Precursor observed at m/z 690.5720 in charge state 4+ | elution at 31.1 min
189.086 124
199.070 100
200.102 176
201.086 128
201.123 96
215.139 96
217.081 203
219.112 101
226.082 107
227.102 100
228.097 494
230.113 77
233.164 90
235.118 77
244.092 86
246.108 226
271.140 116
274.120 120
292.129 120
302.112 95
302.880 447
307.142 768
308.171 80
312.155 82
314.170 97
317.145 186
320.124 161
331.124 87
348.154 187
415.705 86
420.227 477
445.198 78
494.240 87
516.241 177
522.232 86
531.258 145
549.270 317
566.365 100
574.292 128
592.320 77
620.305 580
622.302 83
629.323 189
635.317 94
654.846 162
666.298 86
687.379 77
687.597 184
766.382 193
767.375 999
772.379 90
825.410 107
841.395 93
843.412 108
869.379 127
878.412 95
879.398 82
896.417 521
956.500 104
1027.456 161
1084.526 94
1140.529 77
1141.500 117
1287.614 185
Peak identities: y2 +C(cam)K at 307.142, y3 +L at 420.227, y4 +E at 549.270, y5 +A at 620.305, y6 +F at 767.375, y7 +E at 896.417, y8 +M at 1027.456, y9 +N at 1141.500, b3 +SSA at 246.108, b4 +A at 317.145, b6 +QA at 516.241, b7 +I at 629.323, b8 +H at 766.382, b13 at 1287.614, y4-H2O at 531.258, y7-H2O at 878.412, y7-NH3 at 879.398, b3-H2O at 228.097, internal SE-CO at 189.086, internal SE-H2O at 199.070, internal AQ at 200.102, internal AE at 201.086, internal LS at 201.123, internal SE at 217.081, internal FA at 219.112, internal EN-H2O at 226.082, internal SAA at 230.113, internal HP at 235.118, internal EN at 244.092, internal AAQ at 271.140, internal LC(cam) at 274.120, internal AEL at 314.170, internal SEN at 331.124, internal EFA at 348.154, internal PGYGF at 522.232, internal PGYGFL at 635.317
Likeliest peptide: SSAAQAIHPGYGFLSENMEFAELC(cam)K isolated at M+2 (prob. 99%)
Modifications: carbamidomethylation on C24
Theoretical neutral mass: 2756.2574 Da
Explained intensity: 71%
Stretches of unproven order: S1-A3, Q5-A6, P9-F13, L14-E16, C24-K25

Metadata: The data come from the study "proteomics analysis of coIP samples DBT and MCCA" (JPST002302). The sample was obtained from Mus musculus. Heart lysates in RIPA buffer immunoprecipitated with anti-DBT, anti-MCCA or IgG on protein G beads; tryptic peptides analysed label-free by nanoLC C18 on Q Exactive HF, positive ESI, data-dependent acquisition. Conditions of this sample: treatment: anti-MCCA antibody pull-down. Proteins were proteolysed with trypsin. How were the ions fragmented? By HCD.